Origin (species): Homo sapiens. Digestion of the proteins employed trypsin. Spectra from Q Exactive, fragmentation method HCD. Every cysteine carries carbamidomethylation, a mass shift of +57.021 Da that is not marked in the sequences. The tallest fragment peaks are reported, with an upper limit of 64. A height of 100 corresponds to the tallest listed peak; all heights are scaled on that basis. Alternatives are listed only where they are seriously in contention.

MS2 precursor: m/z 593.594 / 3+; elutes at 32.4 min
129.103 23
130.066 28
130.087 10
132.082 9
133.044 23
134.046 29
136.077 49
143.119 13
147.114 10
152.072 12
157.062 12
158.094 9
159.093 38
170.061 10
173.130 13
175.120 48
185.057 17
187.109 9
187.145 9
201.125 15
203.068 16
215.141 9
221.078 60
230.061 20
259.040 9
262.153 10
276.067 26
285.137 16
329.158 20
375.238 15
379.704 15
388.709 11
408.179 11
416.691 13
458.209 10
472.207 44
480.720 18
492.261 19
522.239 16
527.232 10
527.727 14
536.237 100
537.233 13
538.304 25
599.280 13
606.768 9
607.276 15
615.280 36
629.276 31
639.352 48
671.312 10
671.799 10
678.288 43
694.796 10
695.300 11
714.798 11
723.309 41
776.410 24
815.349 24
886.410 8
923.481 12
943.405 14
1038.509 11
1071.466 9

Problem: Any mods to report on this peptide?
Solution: No reportable modification.

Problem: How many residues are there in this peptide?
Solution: The peptide is 15 residues long.

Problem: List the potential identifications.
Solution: RGDYADHQQWMGLSD (prob. 0.99)

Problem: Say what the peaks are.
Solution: 134.046 -> y1+, 221.078 -> y2+, 329.158 -> b3+, 678.288 -> b6+, 815.349 -> b7+, 408.179 -> b7++, 943.405 -> b8+, 472.207 -> b8++, 1071.466 -> b9+, 536.237 -> b9++, 629.276 -> b10++, 694.796 -> b11++, 723.309 -> b12++, 203.068 -> y2-H2O+, 527.232 -> b9-H2O++, 527.727 -> b9-NH3++, 714.798 -> b12-NH3++, 173.130 -> internal LS-CO, 201.125 -> internal LS, 136.077 -> immonium Y, 159.093 -> immonium W, 695.300 -> b11++ M+1

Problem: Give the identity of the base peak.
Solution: The ion b9++ gives the peak at m/z 536.237; it corresponds to the first 9 residues (RGDYADHQQ), charge 2+.

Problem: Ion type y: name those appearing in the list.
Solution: y1 and y2.